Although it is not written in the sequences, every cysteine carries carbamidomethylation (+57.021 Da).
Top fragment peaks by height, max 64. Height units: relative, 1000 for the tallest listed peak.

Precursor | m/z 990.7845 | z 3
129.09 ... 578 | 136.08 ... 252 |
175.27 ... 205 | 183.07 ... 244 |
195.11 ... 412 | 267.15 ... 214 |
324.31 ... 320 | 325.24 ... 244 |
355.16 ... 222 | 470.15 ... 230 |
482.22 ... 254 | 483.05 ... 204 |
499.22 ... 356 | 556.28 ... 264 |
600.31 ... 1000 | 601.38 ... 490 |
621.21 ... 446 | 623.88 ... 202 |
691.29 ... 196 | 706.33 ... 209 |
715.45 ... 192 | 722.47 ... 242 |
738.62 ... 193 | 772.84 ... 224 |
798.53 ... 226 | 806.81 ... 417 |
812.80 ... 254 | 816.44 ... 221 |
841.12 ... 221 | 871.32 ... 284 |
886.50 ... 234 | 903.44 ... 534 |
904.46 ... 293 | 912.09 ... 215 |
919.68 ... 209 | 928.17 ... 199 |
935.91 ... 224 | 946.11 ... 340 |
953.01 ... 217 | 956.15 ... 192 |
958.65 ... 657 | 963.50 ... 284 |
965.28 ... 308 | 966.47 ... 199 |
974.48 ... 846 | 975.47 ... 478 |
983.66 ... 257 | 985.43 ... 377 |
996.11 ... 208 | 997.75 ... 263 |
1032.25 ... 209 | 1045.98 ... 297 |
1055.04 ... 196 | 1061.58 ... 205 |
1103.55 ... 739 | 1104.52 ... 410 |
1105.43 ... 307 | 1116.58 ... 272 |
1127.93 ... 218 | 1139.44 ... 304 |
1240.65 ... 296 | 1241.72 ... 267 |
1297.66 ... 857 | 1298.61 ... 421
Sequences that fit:
#1 KVNS(+79.97)GEADTVYDSNIGHEASTDTPNLR (65%)
#2 KVNSGEADTVY(+79.97)DSNIGHEASTDTPNLR (15%)
#3 KVNSGEADT(+79.97)VYDSNIGHEASTDTPNLR (10%)
The fragments leave the site open.
Protein: Nitrogen permease regulator 3 (NPR3, P38742)
Protein positions: 483-509
Protein's organism: Saccharomyces cerevisiae
Observed mass: 2969.332 Da
Peaks accounted for for the first candidate: imm(Y) at 136.08; y4-NH3 at 482.22; y4 at 499.22; y5 at 600.31; y5+i at 601.38; y13(2+) at 706.33; y6 at 715.45; y15(2+) at 806.81; y7 at 816.44; y8-NH3 at 886.50; y8 at 903.44; y8+i at 904.46; y9 at 974.48; y9+i at 975.47; y19(2+) at 1045.98; y10 at 1103.55; y10+i at 1104.52; y11 at 1240.65; y11+i at 1241.72; y12 at 1297.66; y12+i at 1298.61

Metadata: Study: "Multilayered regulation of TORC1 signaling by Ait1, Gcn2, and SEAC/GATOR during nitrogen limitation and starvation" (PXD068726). The origin of the sample is Saccharomyces cerevisiae. Proteolysis was carried out with trypsin. Instrument | Orbitrap Fusion Lumos. Low-resolution MS/MS; allow 0.5 m/z on fragment masses.